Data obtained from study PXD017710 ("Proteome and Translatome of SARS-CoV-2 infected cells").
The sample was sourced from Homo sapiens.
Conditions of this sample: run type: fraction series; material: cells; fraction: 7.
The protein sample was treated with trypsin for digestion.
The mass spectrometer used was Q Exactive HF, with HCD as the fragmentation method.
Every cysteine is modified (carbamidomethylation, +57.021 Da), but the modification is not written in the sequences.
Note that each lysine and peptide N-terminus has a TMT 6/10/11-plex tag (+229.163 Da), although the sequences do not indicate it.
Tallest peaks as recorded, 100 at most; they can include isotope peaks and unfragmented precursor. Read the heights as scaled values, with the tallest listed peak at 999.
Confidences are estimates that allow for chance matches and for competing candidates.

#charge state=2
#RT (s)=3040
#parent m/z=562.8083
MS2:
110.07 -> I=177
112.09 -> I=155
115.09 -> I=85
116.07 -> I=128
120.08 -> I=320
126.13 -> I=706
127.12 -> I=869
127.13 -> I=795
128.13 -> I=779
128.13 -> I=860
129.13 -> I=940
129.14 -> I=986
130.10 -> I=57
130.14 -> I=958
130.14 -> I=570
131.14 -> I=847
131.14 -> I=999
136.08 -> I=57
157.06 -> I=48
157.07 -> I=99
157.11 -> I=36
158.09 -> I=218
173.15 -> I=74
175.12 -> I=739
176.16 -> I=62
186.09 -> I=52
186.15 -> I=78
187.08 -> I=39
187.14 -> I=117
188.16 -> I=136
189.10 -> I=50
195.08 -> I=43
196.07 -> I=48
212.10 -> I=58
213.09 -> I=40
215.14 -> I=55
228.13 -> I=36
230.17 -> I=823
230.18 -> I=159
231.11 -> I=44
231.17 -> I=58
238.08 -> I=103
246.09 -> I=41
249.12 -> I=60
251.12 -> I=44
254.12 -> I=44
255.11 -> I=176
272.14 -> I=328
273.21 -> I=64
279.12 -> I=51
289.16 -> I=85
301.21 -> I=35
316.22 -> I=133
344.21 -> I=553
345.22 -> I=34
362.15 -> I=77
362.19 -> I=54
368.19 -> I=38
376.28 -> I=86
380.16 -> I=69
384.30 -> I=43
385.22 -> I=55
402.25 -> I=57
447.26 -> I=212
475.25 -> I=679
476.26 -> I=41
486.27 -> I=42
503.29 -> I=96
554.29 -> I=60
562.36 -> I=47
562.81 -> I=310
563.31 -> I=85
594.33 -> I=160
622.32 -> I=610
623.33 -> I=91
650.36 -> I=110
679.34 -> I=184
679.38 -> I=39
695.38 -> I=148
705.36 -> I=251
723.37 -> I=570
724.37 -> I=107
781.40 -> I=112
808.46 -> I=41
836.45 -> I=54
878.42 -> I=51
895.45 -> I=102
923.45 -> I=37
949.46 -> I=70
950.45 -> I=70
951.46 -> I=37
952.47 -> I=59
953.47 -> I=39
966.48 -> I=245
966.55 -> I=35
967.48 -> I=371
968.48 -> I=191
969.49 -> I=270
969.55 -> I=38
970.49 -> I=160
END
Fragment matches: 131.14 is reporter, 129.14 is reporter, 130.14 is reporter, 129.13 is reporter, 127.12 is reporter, 128.13 is reporter, 131.14 is reporter, 230.17 is whole tag, 127.13 is reporter, 128.13 is reporter, 175.12 is y1, 126.13 is reporter, 475.25 is b2, 622.32 is b3, 130.14 is reporter, 723.37 is b4, 344.21 is b1, 272.14 is y2-17, 120.08 is Imm-F, 562.81 is prec^2+, 705.36 is b4-18, 158.09 is y1-17, 447.26 is a2, 594.33 is a3, 112.09 is Imm-R-17, 695.38 is a4, 316.22 is a1, 187.14 is int(TI-28), 781.40 is y6, 650.36 is y5, 724.37 is b4 13C, 503.29 is y4, 623.33 is b3 13C, 563.31 is prec^2+ 13C, 289.16 is y2, 362.15 is int(MFT-18), 380.16 is int(MFT), 554.29 is prec-17^2+, 249.12 is int(FT), 231.17 is whole tag 13C, 402.25 is y3, 385.22 is y3-17, 215.14 is int(TI), 836.45 is b5, 279.12 is int(MF), 231.11 is int(FT-18), 251.12 is int(MF-28), 486.27 is y4-17, 808.46 is a5, 476.26 is b2 13C, 157.11 is y1-18, 228.13 is int(IN), 345.22 is b1 13C
Match: NMFTINR
Confidence: confident
Other candidates: none
Mods: only the fixed ones; Molecular formula: C46[13C]4H82N13[15N]O13S; Theoretical neutral mass: 1123.6011 Da; Error: +0.8 ppm; Share of listed intensity explained: 80%; Bonds covered: 6 of 6; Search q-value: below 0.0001; Protein: Cadherin-1 (CDH1, P12830); Residues whose order the peaks leave open: none